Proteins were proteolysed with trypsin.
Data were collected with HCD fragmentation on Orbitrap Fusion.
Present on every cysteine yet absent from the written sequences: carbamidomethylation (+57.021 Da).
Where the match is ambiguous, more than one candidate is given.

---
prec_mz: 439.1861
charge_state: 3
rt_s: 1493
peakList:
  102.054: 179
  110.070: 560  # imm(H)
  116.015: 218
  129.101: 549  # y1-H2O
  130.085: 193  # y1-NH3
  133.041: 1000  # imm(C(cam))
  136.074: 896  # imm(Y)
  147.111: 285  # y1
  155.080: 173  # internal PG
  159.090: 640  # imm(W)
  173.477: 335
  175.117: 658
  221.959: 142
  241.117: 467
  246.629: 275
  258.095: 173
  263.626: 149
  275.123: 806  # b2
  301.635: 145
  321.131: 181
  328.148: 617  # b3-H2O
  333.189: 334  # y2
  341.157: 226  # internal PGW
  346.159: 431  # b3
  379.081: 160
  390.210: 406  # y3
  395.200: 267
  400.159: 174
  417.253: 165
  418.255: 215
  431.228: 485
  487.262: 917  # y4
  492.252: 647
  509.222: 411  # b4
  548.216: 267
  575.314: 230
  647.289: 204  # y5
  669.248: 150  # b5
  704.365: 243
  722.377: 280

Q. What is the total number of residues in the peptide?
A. Residues: 10.

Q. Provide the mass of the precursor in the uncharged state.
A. M = (m/z − 1.00728) × 3 = 1314.536 Da.

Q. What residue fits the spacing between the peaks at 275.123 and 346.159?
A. A difference of 71.036 is observed; it matches alanine (A), residue mass 71.037.

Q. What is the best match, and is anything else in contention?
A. HHAYCCPGWK (99%)